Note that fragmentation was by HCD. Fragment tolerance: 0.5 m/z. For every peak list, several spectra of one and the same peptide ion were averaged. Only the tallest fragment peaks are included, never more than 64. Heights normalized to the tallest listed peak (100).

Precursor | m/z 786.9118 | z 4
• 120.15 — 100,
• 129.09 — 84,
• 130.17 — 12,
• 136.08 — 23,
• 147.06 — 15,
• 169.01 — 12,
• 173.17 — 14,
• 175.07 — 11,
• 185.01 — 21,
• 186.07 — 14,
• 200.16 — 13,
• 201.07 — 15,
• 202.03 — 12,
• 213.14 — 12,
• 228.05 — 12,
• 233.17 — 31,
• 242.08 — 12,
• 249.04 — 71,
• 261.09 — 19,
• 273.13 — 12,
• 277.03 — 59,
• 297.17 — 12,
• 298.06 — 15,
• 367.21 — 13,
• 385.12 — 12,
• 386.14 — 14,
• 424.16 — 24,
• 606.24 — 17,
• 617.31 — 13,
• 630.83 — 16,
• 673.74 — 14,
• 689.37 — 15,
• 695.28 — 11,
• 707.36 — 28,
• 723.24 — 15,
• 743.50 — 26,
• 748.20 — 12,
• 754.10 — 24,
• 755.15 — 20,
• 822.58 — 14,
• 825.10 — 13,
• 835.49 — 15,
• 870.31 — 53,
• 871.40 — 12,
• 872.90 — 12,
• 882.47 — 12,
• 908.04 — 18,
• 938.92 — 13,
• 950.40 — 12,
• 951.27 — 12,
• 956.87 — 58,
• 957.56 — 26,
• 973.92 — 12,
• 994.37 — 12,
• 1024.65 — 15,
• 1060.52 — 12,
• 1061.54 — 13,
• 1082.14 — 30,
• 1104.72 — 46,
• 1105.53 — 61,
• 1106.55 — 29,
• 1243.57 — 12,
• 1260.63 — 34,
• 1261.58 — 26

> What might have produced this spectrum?
1. FEFLSNAKPSLFDYPKPVTQQTTATSVK (almost certain)

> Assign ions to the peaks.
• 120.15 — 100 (immonium F),
• 129.09 — 84 (y1-H2O),
• 130.17 — 12 (?),
• 136.08 — 23 (immonium Y),
• 147.06 — 15 (y1),
• 169.01 — 12 (?),
• 173.17 — 14 (?),
• 175.07 — 11 (?),
• 185.01 — 21 (?),
• 186.07 — 14 (?),
• 200.16 — 13 (?),
• 201.07 — 15 (?),
• 202.03 — 12 (?),
• 213.14 — 12 (?),
• 228.05 — 12 (?),
• 233.17 — 31 (?),
• 242.08 — 12 (?),
• 249.04 — 71 (a2),
• 261.09 — 19 (?),
• 273.13 — 12 (?),
• 277.03 — 59 (b2),
• 297.17 — 12 (?),
• 298.06 — 15 (?),
• 367.21 — 13 (?),
• 385.12 — 12 (?),
• 386.14 — 14 (?),
• 424.16 — 24 (b3),
• 606.24 — 17 (y6 or b5-H2O),
• 617.31 — 13 (?),
• 630.83 — 16 (y12^2),
• 673.74 — 14 (?),
• 689.37 — 15 (y7-H2O),
• 695.28 — 11 (?),
• 707.36 — 28 (y7),
• 723.24 — 15 (?),
• 743.50 — 26 (y14^2),
• 748.20 — 12 (?),
• 754.10 — 24 (?),
• 755.15 — 20 (?),
• 822.58 — 14 (?),
• 825.10 — 13 (y15^2),
• 835.49 — 15 (y8),
• 870.31 — 53 (?),
• 871.40 — 12 (?),
• 872.90 — 12 (?),
• 882.47 — 12 (y16^2),
• 908.04 — 18 (y25^3),
• 938.92 — 13 (?),
• 950.40 — 12 (?),
• 951.27 — 12 (?),
• 956.87 — 58 (y26^3),
• 957.56 — 26 (?),
• 973.92 — 12 (?),
• 994.37 — 12 (?),
• 1024.65 — 15 (?),
• 1060.52 — 12 (?),
• 1061.54 — 13 (?),
• 1082.14 — 30 (?),
• 1104.72 — 46 (y20^2),
• 1105.53 — 61 (?),
• 1106.55 — 29 (?),
• 1243.57 — 12 (y12-NH3),
• 1260.63 — 34 (y12),
• 1261.58 — 26 (y12 isotope)

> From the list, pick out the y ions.
y1, y7, y8, y12, y14, y15, y16, y20, y25 and y26.

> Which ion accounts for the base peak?
Ion immonium F is the peak at m/z 120.15: the immonium ion of phenylalanine.